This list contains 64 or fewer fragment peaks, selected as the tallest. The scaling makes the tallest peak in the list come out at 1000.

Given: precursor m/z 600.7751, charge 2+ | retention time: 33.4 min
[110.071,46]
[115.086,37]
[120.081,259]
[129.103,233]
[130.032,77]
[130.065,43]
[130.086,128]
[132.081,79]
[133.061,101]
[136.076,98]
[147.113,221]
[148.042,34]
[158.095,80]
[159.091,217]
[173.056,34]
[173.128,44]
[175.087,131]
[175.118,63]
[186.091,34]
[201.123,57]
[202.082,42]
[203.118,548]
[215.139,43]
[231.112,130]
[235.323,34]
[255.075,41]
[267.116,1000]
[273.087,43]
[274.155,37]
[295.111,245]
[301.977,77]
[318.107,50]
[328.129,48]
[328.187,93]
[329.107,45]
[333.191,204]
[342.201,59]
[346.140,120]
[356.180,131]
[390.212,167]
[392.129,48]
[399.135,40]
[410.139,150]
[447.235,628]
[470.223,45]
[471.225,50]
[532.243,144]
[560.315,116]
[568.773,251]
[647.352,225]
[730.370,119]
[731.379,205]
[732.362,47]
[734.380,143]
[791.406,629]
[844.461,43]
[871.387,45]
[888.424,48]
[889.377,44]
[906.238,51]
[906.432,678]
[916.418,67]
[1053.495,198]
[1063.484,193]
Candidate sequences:
1) M(+15.99)FDGSSIGGWK, 99%
Mods: oxidation on M1
Mass error: +6.3 ppm
Matched intensity: 66%
Bond coverage: 10 of 10
Neutral mass: 1199.536 Da
Stretches of unproven order: none
Matched peaks:
- Imm-F, 120.08
- y1-H2O, 129.10
- y1-NH3, 130.09
- y1, 147.11
- Imm-W, 159.09
- int. DG, 173.06
- int. SI-CO, 173.13
- int. SI, 201.12
- b2-CH4SO, 231.11
- a2, 267.12
- b2, 295.11
- y2, 333.19
- b3-CH4SO, 346.14
- y3, 390.21
- b3-H2O, 392.13
- b3, 410.14
- y4, 447.24
- y5, 560.32
- precursor-CH4SO^2, 568.77
- y6, 647.35
- y7, 734.38
- y8, 791.41
- y9-H2O, 888.42
- y9, 906.43
- y10, 1053.50

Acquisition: Digested with trypsin. Instrument and fragmentation method: Q Exactive, HCD.